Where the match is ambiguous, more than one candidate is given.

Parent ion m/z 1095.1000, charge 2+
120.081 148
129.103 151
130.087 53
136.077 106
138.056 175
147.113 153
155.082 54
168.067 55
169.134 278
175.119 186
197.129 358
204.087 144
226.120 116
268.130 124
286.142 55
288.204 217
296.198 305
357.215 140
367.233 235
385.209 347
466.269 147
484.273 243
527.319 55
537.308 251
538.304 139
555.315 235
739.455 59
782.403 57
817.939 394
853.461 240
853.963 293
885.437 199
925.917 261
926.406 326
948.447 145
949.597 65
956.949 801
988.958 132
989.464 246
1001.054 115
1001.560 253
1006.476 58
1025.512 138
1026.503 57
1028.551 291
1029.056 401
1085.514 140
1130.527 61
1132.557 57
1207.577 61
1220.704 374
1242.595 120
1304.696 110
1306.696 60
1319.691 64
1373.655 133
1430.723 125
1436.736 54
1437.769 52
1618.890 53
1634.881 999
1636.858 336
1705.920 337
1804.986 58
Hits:
1. TSPVVAPTSEPSSPLHTQLLK | probable, 90%
Monoisotopic mass: 2188.1739 Da
Error: +5.3 ppm
Share of listed intensity explained: 47%
Taxon: Homo sapiens
Order not fixed by the main ion series: T1-S2, P7-E10, P11-S13, P14-L15, H16-L20
Ions assigned:
y15	1634.881
y15 2+	817.939
y11	1220.704
b4	385.209
y16	1705.920
internal PVV	296.198
y16 2+ isotope	853.963
y19 2+ isotope	1001.560
b6-H2O	537.308
b5	484.273
y16 2+	853.461
internal PVVA	367.233
b6	555.315
y1	147.113
y1-H2O	129.103
b5-H2O	466.269
a4	357.215
b3-H2O	268.130
y19 2+	1001.054
y8	949.597
y6	739.455
y17	1804.986
b3	286.142
a6	527.319
y1-NH3	130.087

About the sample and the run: Sample: Homo sapiens. Sample details: material: cells; extract: HLA class I bound peptides (immunoprecipitation); fraction: SCX fraction 2. The experiment used HCD for fragmentation.